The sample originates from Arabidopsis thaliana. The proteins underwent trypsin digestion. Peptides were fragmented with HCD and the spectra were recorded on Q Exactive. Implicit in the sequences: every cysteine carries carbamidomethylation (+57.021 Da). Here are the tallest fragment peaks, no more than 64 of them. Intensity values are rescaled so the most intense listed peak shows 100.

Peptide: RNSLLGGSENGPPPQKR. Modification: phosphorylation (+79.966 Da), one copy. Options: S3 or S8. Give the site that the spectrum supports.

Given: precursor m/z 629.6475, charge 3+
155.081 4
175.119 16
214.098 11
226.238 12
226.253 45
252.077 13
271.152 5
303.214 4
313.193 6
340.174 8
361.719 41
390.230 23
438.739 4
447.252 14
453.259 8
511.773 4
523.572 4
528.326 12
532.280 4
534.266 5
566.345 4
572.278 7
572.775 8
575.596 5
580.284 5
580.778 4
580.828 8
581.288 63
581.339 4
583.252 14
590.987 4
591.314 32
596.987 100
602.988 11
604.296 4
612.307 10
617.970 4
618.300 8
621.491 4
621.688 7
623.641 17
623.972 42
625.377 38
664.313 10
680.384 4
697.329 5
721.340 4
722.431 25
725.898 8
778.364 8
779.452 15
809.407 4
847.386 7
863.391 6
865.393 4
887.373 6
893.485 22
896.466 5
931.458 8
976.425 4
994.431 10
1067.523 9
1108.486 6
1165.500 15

Supporting ion data: y12++ at 612.307, b5+ at 664.313 and b7+ at 778.364. Fit: S3, not S8. The peptide is RNS(+79.97)LLGGSENGPPPQKR, with the modification on S3.

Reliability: 0.99
Interpreted peaks:
* 596.987 = parent-H3PO4+++
* 623.972 = parent-NH3+++
* 361.719 = y6++
* 625.377 = y5+
* 722.431 = y6+
* 390.230 = y7++
* 623.641 = parent-H2O+++
* 175.119 = y1+
* 779.452 = y7+
* 1165.500 = b11+
* 583.252 = b11++
* 447.252 = y8++
* 528.326 = y4+
* 612.307 = y12++
* 994.431 = b9+
* 664.313 = b5+
* 1067.523 = b11-H3PO4+
* 778.364 = b7+
* 340.174 = b3-H3PO4+
* 453.259 = b4-H3PO4+
* 847.386 = b8-H2O+
* 313.193 = y5++
* 1108.486 = b10+
* 271.152 = b2+
* 896.466 = b9-H3PO4+
* 534.266 = b11-H3PO4++
* 566.345 = b5-H3PO4+
* 680.384 = b7-H3PO4+
* 865.393 = b8+
* 438.739 = y8-NH3++
* 303.214 = y2+
* 155.081 = int GP
* 976.425 = b9-H2O+
* 721.340 = b6+
* 511.773 = y9++